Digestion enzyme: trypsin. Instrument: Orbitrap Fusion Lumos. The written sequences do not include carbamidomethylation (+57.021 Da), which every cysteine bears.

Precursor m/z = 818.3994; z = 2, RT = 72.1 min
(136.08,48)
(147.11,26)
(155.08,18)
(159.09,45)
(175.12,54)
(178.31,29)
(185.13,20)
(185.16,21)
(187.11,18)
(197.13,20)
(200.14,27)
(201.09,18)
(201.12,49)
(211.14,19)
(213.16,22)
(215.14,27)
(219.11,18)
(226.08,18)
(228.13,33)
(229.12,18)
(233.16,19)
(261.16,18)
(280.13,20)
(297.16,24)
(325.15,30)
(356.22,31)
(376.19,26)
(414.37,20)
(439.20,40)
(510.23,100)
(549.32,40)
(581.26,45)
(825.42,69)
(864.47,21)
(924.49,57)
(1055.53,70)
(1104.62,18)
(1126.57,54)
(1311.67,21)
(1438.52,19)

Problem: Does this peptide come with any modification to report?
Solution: Yes (cyclisation to pyroglutamate on the N-terminus).

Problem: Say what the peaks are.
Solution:
- y1 +R, 175.12
- y4 +FLN, 549.32
- y6 +FE, 825.42
- y7 +V, 924.49
- y8 +M, 1055.53
- y9 +A, 1126.57
- b2 +[Gln->pyro-Glu]-QN, 226.08
- b3 +V, 325.15
- b4 +N, 439.20
- b5 +A, 510.23
- b6 +A, 581.26
- a3, 297.16
- internal-LN-CO, 200.14
- internal-LN, 228.13
- internal-FL-CO, 233.16
- internal-FL, 261.16

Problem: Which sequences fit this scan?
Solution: [Gln->pyro-Glu]-QNVNAAMVFEFLNR, probability 0.99

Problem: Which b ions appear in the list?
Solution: b2, b3, b4, b5 and b6.